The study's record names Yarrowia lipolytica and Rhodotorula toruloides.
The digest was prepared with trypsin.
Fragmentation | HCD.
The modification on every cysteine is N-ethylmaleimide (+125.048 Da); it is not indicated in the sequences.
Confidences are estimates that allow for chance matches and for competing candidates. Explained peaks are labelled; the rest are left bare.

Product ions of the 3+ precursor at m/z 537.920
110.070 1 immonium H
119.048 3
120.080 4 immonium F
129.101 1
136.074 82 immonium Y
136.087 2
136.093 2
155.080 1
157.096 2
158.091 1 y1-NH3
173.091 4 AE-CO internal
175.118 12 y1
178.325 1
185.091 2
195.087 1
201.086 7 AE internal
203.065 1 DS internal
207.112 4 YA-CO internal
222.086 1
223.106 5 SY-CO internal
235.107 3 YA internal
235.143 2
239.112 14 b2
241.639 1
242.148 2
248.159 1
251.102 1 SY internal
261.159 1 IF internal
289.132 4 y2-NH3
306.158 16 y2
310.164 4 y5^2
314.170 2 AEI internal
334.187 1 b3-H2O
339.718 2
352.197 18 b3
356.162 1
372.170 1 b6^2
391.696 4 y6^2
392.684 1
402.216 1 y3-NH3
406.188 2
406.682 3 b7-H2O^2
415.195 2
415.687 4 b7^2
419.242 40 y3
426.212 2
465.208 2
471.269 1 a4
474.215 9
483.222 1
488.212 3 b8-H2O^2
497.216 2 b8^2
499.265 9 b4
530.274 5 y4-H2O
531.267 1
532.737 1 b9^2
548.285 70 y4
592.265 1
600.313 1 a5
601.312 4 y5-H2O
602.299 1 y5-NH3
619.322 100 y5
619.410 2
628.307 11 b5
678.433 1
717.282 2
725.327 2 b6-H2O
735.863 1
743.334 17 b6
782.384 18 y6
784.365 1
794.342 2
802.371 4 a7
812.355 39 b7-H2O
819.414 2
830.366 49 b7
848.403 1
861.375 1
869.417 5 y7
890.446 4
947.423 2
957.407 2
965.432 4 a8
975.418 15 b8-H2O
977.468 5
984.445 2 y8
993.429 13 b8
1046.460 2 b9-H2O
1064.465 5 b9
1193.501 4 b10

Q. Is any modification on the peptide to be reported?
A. None to report.

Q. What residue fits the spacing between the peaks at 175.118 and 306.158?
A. It works out to 131.040, which fits methionine (M) (residue mass 131.040).

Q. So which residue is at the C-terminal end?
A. It is arginine (R).

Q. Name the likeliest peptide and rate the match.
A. THIFEDSYAEIMR - 0.98